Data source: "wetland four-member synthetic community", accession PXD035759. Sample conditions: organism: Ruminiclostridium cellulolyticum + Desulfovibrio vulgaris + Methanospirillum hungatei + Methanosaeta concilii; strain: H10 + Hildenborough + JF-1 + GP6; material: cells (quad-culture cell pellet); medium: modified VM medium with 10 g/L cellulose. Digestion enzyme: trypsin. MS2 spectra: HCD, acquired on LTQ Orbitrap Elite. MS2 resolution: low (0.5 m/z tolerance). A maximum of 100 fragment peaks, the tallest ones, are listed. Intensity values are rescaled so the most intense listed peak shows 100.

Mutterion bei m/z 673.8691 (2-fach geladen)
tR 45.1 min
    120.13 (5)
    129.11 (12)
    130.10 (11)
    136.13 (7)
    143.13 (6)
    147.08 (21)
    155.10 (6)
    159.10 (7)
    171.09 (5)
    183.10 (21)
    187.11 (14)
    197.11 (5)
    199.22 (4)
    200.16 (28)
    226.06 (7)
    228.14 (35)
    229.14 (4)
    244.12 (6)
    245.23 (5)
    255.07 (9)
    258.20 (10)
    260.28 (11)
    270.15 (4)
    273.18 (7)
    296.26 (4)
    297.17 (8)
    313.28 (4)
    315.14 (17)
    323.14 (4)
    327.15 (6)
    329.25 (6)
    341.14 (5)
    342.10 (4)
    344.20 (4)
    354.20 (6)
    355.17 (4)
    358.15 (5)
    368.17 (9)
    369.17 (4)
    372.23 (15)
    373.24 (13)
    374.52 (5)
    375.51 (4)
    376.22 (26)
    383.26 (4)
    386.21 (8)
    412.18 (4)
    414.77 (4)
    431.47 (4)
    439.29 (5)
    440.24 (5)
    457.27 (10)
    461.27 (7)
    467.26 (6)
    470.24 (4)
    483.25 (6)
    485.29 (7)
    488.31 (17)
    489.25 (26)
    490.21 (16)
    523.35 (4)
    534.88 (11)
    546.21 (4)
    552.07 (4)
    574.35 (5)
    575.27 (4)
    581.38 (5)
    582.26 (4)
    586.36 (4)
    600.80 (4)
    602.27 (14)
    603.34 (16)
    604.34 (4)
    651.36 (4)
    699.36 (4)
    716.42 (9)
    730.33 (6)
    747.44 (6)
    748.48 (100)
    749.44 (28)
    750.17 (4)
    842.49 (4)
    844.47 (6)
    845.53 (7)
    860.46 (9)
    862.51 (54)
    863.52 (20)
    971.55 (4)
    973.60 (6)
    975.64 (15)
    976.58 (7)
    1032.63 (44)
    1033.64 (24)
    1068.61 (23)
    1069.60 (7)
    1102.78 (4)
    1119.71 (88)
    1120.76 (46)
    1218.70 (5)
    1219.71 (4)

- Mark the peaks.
  147.08 is y1 +K; 260.28 is y2 +I; 488.31 is y4 +DL; 651.36 is y5 +Y; 748.48 is y6 +P; 862.51 is y7 +N; 975.64 is y8 +L; 1032.63 is y9 +G; 1119.71 is y10 +S; 1218.70 is y11 +V; 129.11 is b2 +GA; 228.14 is b3 +V; 315.14 is b4 +S; 372.23 is b5 +G; 485.29 is b6 +L; 844.47 is y7-H2O; 845.53 is y7-NH3; 297.17 is b4-H2O; 354.20 is b5-H2O; 467.26 is b6-H2O; 581.38 is b7-H2O; 842.49 is b9-NH3; 200.16 is a3; 344.20 is a5; 457.27 is a6; 136.13 is immonium Y; 749.44 is y6 isotope; 863.52 is y7 isotope; 976.58 is y8 isotope; 1033.64 is y9 isotope; 1120.76 is y10 isotope; 1219.71 is y11 isotope

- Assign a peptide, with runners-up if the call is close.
  GAVSGLNPYDLIK (very high)

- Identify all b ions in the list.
  b2, b3, b4, b5 and b6.

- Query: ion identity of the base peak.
  The ion y6 gives the peak at m/z 748.48; it corresponds to the last 6 residues (PYDLIK), charge 1+.

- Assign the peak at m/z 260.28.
  The ion observed at m/z 260.28 is y2. It represents the last 2 residues (IK), charge 1+.

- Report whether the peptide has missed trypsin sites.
  The peptide contains none.